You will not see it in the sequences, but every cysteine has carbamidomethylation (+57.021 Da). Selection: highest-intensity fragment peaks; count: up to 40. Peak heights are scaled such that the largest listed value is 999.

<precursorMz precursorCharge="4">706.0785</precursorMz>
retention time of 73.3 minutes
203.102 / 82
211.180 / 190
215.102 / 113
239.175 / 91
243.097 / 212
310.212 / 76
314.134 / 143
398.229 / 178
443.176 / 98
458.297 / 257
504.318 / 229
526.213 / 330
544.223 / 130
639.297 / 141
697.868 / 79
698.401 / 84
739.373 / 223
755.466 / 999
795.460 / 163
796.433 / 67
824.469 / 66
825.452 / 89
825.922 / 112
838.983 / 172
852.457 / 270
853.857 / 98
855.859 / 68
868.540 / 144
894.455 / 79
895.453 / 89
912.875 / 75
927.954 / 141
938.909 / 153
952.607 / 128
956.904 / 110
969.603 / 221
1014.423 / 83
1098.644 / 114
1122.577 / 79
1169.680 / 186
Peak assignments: y4 (504.318); y6 +GH (698.401); y7²⁺ +P (398.229); b2 +TT (203.102)
Best candidate: TTPTGWTLDQCIQTGVDNPGHPFIK and a calcium ion in place of two protons (+37.947 Da), position not fixed by the fragments
Probability correct: 40%
Observed mass: 2820.285 Da

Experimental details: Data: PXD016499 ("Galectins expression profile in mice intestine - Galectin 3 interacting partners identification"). The sample was obtained from Mus musculus. The study asks whether glycolipid- and galectin-driven (GL-Lect) endocytosis operates in mouse intestinal enterocytes. Galectins in jejunum enterocyte lysates were enriched with lactose beads and identified by MS. His-tagged galectin-3 bound to jejunum (versus PBS alone) was pulled down with Ni-NTA to identify its binding partners. Sample details: strain: C57BL/6; material: jejunum enterocytes. Enzyme: trypsin. For these spectra the fragmentation method was HCD.